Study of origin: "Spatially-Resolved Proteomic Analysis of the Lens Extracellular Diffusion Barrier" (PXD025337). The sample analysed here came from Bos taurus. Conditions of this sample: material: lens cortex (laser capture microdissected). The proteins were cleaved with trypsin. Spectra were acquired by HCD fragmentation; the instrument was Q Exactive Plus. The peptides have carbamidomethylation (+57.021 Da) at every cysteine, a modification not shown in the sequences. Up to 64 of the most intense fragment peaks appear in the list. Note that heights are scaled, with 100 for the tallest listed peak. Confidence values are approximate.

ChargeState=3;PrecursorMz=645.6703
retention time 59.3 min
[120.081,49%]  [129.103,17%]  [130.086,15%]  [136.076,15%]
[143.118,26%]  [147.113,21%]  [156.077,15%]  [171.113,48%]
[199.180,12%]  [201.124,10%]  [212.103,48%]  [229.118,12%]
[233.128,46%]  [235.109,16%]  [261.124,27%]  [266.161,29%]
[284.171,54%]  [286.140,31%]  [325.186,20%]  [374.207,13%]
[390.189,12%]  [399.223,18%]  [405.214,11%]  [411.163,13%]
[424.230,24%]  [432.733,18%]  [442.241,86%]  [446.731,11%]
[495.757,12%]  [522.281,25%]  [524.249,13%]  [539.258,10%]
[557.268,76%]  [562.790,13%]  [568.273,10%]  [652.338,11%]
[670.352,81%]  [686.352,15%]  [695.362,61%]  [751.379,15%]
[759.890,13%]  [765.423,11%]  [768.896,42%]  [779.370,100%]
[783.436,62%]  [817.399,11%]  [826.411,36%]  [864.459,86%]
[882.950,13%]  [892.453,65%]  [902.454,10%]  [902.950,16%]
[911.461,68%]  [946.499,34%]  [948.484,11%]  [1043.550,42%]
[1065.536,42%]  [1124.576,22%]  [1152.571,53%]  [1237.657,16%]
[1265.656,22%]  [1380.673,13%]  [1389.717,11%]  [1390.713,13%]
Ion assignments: no assignments
Shortlist: no peptide assigned
Neutral mass: 1933.989 Da